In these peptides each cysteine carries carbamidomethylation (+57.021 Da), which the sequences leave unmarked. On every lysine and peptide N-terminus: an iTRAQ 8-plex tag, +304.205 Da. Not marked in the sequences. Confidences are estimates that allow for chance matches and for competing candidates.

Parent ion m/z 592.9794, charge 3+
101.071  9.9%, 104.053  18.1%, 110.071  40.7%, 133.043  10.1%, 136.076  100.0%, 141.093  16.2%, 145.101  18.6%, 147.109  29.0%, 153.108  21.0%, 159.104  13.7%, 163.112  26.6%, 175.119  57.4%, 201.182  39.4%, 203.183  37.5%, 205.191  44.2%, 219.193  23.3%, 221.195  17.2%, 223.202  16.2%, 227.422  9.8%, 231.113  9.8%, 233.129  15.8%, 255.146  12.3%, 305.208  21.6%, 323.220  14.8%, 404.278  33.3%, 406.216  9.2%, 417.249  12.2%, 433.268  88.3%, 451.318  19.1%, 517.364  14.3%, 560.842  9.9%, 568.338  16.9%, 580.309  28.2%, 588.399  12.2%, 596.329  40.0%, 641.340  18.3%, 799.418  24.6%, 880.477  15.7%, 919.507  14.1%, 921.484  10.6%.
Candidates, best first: {"QYPYNNLYLER": "99%"}
Monoisotopic mass: 1775.9149 Da; Cleavages seen: 6 of 10; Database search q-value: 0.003; Source protein: NADH dehydrogenase [ubiquinone] 1 beta subcomplex subunit 8, mitochondrial (NDUFB8, A0A452EKC1); Organism: Capra hircus; Observed mass: 1775.916 Da; Residues the ladder does not order: P3-Y4, N5-L7, L9-E10
Interpreted peaks: Q immonium (101.071), Y immonium (136.076), y1 (175.119), y3 (417.249), b1 (433.268), a2 (568.338), y4 (580.309), b2 (596.329), y7 (921.484)

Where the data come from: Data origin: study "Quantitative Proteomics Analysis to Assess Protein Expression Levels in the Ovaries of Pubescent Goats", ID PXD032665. The specimen is from Capra hircus. Proteins were cut into peptides with trypsin. MS/MS acquired on Q Exactive HF.